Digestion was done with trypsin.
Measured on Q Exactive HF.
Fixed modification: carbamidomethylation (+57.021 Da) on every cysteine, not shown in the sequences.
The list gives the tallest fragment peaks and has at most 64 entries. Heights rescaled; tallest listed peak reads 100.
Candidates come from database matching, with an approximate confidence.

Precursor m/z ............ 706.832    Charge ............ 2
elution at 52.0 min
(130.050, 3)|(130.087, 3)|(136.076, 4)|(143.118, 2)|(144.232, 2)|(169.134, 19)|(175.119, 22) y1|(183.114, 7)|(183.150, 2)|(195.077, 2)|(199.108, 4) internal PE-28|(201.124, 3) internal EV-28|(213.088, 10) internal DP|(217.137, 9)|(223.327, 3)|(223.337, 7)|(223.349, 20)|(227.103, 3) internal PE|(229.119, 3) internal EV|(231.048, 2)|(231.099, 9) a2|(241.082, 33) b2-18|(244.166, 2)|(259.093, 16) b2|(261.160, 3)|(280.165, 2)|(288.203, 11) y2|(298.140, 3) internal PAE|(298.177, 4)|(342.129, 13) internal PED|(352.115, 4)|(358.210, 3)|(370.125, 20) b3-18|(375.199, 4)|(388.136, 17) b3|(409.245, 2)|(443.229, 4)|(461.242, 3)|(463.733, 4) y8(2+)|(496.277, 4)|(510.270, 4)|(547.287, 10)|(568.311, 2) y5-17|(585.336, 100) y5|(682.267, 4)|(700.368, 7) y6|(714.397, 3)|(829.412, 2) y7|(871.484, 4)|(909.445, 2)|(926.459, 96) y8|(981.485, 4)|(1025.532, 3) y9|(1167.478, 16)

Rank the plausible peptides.
EEEVPEDPAEIR
Match confidence: confident, 99%

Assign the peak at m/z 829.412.
You are looking at y7 at m/z 829.412, which corresponds to the last 7 residues (EDPAEIR), charge 1+.

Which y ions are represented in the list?
y1, y2, y5, y6, y7, y8 and y9.

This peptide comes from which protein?
UPF0673 membrane protein C1F5.03c (KK1_006686, A0A151U468), residues 259 to 270.